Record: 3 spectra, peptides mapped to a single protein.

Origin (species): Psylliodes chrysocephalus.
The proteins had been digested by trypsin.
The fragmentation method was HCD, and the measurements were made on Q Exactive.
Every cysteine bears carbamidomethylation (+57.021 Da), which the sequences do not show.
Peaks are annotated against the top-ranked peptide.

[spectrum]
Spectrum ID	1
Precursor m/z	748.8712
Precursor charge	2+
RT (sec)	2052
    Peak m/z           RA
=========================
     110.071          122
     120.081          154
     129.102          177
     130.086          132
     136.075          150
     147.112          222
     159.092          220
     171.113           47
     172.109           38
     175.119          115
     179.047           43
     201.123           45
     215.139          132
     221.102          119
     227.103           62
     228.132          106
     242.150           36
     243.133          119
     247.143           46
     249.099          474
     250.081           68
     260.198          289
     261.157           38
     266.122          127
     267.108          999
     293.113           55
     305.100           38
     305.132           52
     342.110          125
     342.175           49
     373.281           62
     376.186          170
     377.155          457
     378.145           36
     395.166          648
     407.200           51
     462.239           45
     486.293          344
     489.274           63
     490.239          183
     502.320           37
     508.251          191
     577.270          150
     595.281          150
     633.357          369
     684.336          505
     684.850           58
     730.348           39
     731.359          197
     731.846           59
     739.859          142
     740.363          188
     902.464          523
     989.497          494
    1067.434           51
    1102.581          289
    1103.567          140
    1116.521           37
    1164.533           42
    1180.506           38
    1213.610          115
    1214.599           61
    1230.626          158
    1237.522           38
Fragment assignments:
Imm-H	110.07
Imm-F	120.08
y1-H2O	129.10
y1-NH3	130.09
y1	147.11
int(IS)	201.12
int(EI-CO)	215.14
int(PE)	227.10
int(QI)	242.15
int(EI)	243.13
b2-H2O	249.10
y2	260.20
int(HQ)	266.12
b2	267.11
b3-H2O	377.16
b3-NH3	378.15
b3	395.17
y4	486.29
b4-H2O	490.24
b4	508.25
b5-H2O	577.27
b5	595.28
y5	633.36
b7-H2O	731.36
precursor-H2O^2+	739.86
precursor-NH3^2+	740.36
y8	902.46
y9	989.50
y10	1102.58
y11-NH3	1213.61
y11	1230.63
Candidate peptides: {"EHQISPGDFPEIK": 0.99}

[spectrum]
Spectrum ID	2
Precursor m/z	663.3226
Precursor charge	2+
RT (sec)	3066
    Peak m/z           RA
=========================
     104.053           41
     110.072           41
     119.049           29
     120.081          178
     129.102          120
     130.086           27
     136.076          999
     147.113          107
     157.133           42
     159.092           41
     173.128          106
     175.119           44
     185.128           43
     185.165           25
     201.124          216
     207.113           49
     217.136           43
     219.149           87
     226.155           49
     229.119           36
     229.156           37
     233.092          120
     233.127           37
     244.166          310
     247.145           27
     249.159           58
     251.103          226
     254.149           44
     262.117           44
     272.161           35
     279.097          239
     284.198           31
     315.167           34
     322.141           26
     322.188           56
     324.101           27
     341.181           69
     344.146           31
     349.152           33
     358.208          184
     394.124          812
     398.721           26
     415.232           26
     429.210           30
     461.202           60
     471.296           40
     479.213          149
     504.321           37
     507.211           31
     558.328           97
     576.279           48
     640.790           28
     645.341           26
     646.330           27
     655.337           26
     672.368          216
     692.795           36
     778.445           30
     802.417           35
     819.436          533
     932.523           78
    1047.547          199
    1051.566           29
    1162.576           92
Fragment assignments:
Imm-F	120.08
y1-H2O	129.10
y1-NH3	130.09
Imm-Y	136.08
y1	147.11
int(SL-CO)	173.13
int(SL)	201.12
y2-H2O	226.16
int(DI)	229.12
y2	244.17
a2	251.10
int(FN)	262.12
b2	279.10
int(NSL)	315.17
y3-NH3	341.18
int(DDI)	344.15
int(FNS)	349.15
y3	358.21
b3	394.12
int(NSLN)	429.21
y4	471.30
a4	479.21
b4	507.21
y5	558.33
y6-NH3	655.34
y6	672.37
y7-NH3	802.42
y7	819.44
y8	932.52
y9	1047.55
y10	1162.58
Candidate peptides: {"YDDIFNSLNPK": 0.99}

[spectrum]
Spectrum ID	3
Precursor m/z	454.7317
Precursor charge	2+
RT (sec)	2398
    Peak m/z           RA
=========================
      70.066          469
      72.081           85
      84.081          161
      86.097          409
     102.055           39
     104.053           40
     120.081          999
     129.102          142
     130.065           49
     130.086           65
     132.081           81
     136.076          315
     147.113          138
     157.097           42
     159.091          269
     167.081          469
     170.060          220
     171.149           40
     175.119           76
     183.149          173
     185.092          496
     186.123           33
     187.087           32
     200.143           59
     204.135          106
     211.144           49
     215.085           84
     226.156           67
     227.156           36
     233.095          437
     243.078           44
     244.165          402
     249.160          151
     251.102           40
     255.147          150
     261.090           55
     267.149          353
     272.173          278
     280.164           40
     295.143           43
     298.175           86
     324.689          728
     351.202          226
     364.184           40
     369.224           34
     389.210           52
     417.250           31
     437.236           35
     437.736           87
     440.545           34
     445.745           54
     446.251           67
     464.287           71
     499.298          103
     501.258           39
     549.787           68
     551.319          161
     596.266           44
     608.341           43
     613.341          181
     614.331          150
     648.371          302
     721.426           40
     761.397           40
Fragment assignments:
Imm-P	70.07
Imm-K-NH3	84.08
Imm-L/I	86.10
a1	102.06
Imm-M	104.05
Imm-F	120.08
y1-H2O	129.10
y1-NH3	130.09
y1	147.11
int(PS-CO)	157.10
int(PS-H2O)	167.08
int(PS)	185.09
y2-H2O	186.12
y2	204.14
a2	233.10
b2-H2O	243.08
b2	261.09
int(PSI-H2O)	280.16
int(PSI)	298.18
y6^2+	324.69
y3	351.20
y4	464.29
y5	551.32
y6	648.37
y7-H2O	761.40
Candidate peptides: {"EMPSIFGK": 0.99}

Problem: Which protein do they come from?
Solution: Achaete scute target 1 (PSYICH_LOCUS4680, A0A9P0CJ58).

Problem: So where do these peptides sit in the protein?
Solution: EMPSIFGK (314-321), EHQISPGDFPEIK (342-354), YDDIFNSLNPK (451-461).

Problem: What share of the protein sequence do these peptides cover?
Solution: The covered part amounts to 32 of 547 residues (6%).